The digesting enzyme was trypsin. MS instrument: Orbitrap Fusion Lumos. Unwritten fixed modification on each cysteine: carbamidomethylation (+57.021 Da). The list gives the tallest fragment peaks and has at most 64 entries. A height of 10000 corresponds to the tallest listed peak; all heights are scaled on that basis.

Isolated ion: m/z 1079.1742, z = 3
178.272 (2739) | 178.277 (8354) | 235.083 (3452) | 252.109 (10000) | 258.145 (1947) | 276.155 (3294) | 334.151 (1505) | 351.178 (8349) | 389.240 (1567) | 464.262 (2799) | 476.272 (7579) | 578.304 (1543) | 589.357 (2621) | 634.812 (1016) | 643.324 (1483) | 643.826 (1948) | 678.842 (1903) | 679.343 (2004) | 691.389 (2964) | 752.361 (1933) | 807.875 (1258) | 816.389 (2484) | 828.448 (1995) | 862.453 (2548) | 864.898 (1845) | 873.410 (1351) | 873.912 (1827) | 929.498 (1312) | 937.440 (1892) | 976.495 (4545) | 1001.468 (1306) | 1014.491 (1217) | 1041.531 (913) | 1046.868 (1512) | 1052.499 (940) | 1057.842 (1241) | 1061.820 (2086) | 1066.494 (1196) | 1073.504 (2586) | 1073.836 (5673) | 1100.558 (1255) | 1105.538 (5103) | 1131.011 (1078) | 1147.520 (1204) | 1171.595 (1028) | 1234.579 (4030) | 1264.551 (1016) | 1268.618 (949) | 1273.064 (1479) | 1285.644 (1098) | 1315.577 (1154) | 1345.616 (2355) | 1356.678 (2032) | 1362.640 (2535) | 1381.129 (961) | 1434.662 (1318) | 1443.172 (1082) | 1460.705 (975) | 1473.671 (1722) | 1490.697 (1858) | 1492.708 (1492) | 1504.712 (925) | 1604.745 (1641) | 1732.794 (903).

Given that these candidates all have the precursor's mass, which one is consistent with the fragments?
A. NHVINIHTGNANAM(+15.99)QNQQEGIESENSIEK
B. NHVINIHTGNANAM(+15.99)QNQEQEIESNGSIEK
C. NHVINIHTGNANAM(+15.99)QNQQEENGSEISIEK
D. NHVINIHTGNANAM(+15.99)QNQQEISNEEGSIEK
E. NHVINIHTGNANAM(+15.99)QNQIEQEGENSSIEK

Answer: C

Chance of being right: 99%
What each peak is: b2 252.11, b3 351.18, y4 476.27, precursor-NH3^3+i 1073.84, y10 1105.54, y9 976.50, y11 1234.58, b2-NH3 235.08, y2 276.16, b6 691.39, b4 464.26, y5 589.36, precursor-NH3^3 1073.50, y8 862.45, y12 1362.64, b15^2 816.39, y12-NH3 1345.62, b13 1356.68, b13^2+i 679.34, b7 828.45, b12^2+i 643.83, y2-H2O 258.15, b14^2 752.36, b13^2 678.84, b17^2 937.44, y13 1490.70, b16-NH3^2 864.90, b16^2+i 873.91, y13-NH3 1473.67, y14 1604.75, y3 389.24, b5 578.30, b3-NH3 334.15, y27^2 1492.71, b12^2 643.32, y23^2 1273.06, b16^2 873.41, y26-NH3^2 1434.66, b8 929.50, b18^2 1001.47, b15-NH3^2 807.88, b10 1100.56, precursor-CH4SO^3 1057.84, b24-NH3^2 1315.58, b12 1285.64, y26^2 1443.17, b11 1171.60, b12-NH3^2 634.81, y23-NH3^2 1264.55, y27-CH4SO^2 1460.71, b12-NH3 1268.62, y15 1732.79